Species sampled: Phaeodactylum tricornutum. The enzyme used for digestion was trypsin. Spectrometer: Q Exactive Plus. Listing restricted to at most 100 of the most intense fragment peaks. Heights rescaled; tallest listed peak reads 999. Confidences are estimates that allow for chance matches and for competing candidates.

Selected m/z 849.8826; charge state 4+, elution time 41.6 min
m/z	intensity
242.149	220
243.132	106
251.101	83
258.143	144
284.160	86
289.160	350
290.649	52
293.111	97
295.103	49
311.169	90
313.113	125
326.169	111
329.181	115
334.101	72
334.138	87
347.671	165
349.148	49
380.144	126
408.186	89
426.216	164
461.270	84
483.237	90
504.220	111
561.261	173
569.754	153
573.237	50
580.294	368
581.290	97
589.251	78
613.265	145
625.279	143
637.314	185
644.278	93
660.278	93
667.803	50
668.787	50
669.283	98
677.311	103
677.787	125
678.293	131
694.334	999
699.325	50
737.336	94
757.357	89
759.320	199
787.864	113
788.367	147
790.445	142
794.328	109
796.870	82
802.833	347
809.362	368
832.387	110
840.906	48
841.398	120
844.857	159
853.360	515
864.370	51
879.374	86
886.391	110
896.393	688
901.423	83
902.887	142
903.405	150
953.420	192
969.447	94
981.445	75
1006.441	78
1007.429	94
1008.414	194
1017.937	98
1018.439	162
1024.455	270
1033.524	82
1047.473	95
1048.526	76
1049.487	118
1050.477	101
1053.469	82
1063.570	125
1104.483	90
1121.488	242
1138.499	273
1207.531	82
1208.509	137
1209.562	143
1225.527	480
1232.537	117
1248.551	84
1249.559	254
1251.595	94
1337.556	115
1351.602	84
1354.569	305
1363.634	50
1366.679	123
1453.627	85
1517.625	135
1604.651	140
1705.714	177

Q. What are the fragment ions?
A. 289.160 y2+, 426.216 y3+, 483.237 y4+, 580.294 y5+, 290.649 y5++, 637.314 y6+, 694.334 y7+, 347.671 y7++, 809.362 y8+, 896.393 y9+, 1024.455 y10+, 1138.499 y11+, 569.754 y11++, 1225.527 y12+, 613.265 y12++, 1354.569 y13+, 677.787 y13++, 1517.625 y14+, 759.320 y14++, 1604.651 y15+, 802.833 y15++, 1705.714 y16+, 853.360 y16++, 902.887 y17++, 953.420 y18++, 1017.937 y19++, 1248.551 y23++, 242.149 b3+, 329.181 b4+, 901.423 b9+, 1121.488 b11+, 561.261 b11++, 1249.559 b12+, 625.279 b12++, 796.870 b15++, 677.311 y7-NH3+, 879.374 y9-NH3+, 1006.441 y10-H2O+, 1007.429 y10-NH3+, 504.220 y10-NH3++, 1207.531 y12-H2O+, 1208.509 y12-NH3+, 1337.556 y13-NH3+, 668.787 y13-H2O++, 669.283 y13-NH3++, 794.328 y15-NH3++, 844.857 y16-NH3++, 1351.602 y25-H2O++, 311.169 b4-H2O+, 589.251 b6-NH3+, 1104.483 b11-NH3+, 1232.537 b12-NH3+, 737.336 b14-H2O++, 787.864 b15-H2O++, 788.367 b15-NH3++, 243.132 LE internal, 251.101 SY internal, 258.143 GLS internal, 293.111 YE internal, 349.148 NYA internal, 380.144 SYE internal, 678.293 y13++ M+1, 1018.439 y19++ M+1

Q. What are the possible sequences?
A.
1. AGLSNYASHYGQLETVTSYESNQSDGGPGHNR, firm

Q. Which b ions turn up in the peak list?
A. b3, b4, b9, b11, b12 and b15.

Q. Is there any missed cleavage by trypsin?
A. None.

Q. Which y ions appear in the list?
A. y2, y3, y4, y5, y6, y7, y8, y9, y10, y11, y12, y13, y14, y15, y16, y17, y18, y19 and y23.

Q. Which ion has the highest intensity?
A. m/z 694.334 is identified as y7+, representing the last 7 residues (GGPGHNR), charge 1+.